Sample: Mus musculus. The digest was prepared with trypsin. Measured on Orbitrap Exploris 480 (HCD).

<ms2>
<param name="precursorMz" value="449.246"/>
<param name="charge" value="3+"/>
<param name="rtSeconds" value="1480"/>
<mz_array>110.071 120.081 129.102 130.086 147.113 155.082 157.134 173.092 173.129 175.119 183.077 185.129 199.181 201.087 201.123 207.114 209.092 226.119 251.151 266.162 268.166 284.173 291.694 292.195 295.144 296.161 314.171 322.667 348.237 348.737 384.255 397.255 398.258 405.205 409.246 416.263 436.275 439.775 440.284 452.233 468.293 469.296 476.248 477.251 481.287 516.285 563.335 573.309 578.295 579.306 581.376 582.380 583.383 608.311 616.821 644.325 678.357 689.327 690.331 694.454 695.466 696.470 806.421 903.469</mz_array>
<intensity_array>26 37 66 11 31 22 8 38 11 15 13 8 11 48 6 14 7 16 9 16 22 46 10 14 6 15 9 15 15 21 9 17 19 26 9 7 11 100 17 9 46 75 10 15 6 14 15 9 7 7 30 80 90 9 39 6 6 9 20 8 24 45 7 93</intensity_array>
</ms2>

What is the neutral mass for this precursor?
The m/z less the proton mass (1.00728), all multiplied by 3, is 1344.716 Da.

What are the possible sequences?
LSNKPQDFQIR (prob. 99%)

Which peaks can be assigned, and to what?
120.081 is Imm-F, 173.129 is a2, 175.119 is y1, 201.123 is b2, 416.263 is y3, 452.233 is y7 2+, 516.285 is y8 2+, 563.335 is y4, 573.309 is y9 2+, 608.311 is y10-NH3 2+, 616.821 is y10 2+, 678.357 is y5, 806.421 is y6, 903.469 is y7

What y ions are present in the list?
y1, y3, y4, y5, y6, y7, y8, y9 and y10.

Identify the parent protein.
Myoferlin (Myof, Q69ZN7), residues 192 to 202.